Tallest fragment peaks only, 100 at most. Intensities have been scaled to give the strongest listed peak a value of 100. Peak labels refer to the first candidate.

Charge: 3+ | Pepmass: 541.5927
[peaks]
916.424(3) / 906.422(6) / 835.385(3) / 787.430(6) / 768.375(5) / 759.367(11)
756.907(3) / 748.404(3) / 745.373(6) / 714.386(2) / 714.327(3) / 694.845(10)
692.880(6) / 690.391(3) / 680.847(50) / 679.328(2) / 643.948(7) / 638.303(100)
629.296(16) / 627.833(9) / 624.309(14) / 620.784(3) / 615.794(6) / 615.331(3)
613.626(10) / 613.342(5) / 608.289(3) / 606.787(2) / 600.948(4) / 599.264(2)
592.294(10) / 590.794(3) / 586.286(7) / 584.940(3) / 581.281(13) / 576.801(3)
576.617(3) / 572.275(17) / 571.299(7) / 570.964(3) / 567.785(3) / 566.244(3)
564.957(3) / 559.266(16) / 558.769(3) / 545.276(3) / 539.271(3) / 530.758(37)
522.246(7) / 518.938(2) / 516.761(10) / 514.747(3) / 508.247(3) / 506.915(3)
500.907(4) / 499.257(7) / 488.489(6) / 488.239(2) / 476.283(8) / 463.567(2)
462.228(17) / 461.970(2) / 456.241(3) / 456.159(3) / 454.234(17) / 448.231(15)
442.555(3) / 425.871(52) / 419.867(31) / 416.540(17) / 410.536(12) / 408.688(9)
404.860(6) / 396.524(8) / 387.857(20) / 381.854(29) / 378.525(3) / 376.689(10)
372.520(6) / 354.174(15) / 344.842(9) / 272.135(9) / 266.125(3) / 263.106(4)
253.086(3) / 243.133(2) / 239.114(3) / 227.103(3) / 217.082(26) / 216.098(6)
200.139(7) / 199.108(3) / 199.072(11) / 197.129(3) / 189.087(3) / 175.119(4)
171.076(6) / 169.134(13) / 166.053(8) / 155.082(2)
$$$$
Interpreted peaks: 272.135 = b2 +RD, 530.758 = b8 2+, 581.281 = b9 2+ +T, 638.303 = b10 2+ +N, 694.845 = b11 2+ +I, 759.367 = b12 2+ +E, 217.082 = y2-H2O, 835.385 = b6-NH3, 906.422 = b7-NH3, 522.246 = b8-NH3 2+, 572.275 = b9-H2O 2+, 629.296 = b10-H2O 2+
ID: RDNYRFAHTNIES
Certainty: 98%
Next best: none in contention
Monoisotopic mass: 1621.7597 Da
Mass error: -2.1 ppm
Explained intensity: 28%
Bond coverage: 6 of 12
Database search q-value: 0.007
Organism: Mus musculus
Precursor neutral mass: 1621.756 Da
Order not shown by the fragments: R1-D2, N3-H8

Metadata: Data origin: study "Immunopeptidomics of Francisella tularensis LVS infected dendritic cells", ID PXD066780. The peptides were measured without protease digestion. Acquisition was done on Q Exactive.